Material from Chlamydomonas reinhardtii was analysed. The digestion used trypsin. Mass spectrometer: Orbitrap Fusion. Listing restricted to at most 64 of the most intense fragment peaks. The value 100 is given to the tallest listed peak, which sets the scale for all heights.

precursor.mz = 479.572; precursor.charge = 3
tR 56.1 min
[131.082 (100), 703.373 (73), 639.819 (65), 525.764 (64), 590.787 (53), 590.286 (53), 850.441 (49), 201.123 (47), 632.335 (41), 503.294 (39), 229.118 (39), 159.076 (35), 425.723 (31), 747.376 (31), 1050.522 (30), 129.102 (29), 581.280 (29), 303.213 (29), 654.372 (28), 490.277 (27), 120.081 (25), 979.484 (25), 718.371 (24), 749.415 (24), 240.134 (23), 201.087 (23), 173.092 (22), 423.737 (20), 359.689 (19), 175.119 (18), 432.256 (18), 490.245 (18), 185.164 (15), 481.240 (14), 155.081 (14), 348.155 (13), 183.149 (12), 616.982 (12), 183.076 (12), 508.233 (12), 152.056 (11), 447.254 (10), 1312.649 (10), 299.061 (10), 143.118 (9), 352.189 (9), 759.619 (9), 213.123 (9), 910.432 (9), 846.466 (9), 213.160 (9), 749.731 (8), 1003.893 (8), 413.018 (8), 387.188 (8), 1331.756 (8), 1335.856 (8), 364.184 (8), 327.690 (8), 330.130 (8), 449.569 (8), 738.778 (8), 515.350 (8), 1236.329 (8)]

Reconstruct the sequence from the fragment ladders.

The precursor's neutral mass is 1435.694 Da, given m/z 479.572 and charge 3+.

y series, read from the C-terminus, starting from water plus a proton (19.018):
y1 175.119: +156.101 = R
y2 303.213: +128.094 = K
y3 432.256: +129.043 = E
y4 503.294: +71.038 = A
y5 632.335: +129.041 = E
y6 703.373: +71.038 = A
y7 850.441: +147.068 = F
y8 979.484: +129.043 = E
y9 1050.522: +71.038 = A
Intact peptide (MH+) less the final y ion: 386.18 = an unassigned stretch

b ions read from the N-terminal end; the starting point is a proton (1.007):
b2 159.076: +158.069 = tentatively A + S, or G + T, order unknown
b4 387.188: +228.112 = tentatively D + L/I, or E + V, or M + P, order unknown

Result: <gap 158.069><gap 228.112>AEFAEAEKR, incomplete where a mass is shown.

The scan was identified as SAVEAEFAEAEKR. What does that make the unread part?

Gap 158.069 -> SA (158.069)
Gap 228.112 -> VE (228.111)
Its calculated mass is 1435.694 Da, and the precursor gives 1435.694.

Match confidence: high, 99%
Fragment assignments:
y1	175.119
y2	303.213
y3	432.256
y4	503.294
y5	632.335
y6	703.373
y6++	352.189
y7	850.441
y7++	425.723
y8	979.484
y8++	490.245
y9	1050.522
y9++	525.764
y10++	590.286
y11++	639.819
b2	159.076
b4	387.188
y8-H2O++	481.240
y10-H2O++	581.280
b3-H2O	240.134
a2	131.082
int EA-CO	173.092
int EA-H2O	183.076
int EA	201.087
int VE-CO	201.123
int VE	229.118
int EAE	330.130
int AEF	348.155
imm. F	120.081
y10++ iso1	590.787